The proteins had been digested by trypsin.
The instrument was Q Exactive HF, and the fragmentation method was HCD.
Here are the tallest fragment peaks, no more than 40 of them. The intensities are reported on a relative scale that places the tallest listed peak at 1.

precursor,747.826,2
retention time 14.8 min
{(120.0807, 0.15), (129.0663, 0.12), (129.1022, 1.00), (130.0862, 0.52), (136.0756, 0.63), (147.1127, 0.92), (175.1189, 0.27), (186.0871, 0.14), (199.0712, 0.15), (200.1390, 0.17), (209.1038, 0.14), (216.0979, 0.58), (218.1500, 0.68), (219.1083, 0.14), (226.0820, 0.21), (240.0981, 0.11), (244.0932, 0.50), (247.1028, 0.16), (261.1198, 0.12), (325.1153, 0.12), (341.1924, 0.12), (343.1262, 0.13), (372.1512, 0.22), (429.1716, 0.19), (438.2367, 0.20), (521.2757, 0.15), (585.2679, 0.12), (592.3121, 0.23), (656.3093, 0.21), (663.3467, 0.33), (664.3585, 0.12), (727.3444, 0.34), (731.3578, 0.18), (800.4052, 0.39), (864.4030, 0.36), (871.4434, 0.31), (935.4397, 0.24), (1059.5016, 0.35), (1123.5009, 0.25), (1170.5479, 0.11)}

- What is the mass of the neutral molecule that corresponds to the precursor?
  Multiplying (m/z − 1.00728) by 2 gives a neutral mass of 1493.637 Da.

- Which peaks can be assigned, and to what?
  129.1022  y1-H2O
130.0862  y1-NH3
136.0756  Y immonium
147.1127  y1
186.0871  int. QG
200.1390  y2-H2O
209.1038  int. AH
216.0979  a2
218.1500  y2
226.0820  b2-H2O
244.0932  b2
372.1512  b3
429.1716  b4
438.2367  y4
521.2757  y5-CH4SO
585.2679  y5
592.3121  y6-CH4SO
656.3093  y6
663.3467  y7-CH4SO
727.3444  y7
800.4052  y8-CH4SO
864.4030  y8
871.4434  y9-CH4SO
935.4397  y9
1059.5016  y11-CH4SO
1123.5009  y11

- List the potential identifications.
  {"NEQGMAHAAM[Oxidation]GYAK": "secure, 99%"}

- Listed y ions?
  y1, y2, y4, y5, y6, y7, y8, y9 and y11.

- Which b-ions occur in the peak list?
  b2, b3 and b4.

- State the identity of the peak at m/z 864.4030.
  m/z: 864.4030 | Ion: y8 | Description: the last 8 residues (HAAMGYAK), charge 1+

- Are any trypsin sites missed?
  Missed cleavages: none.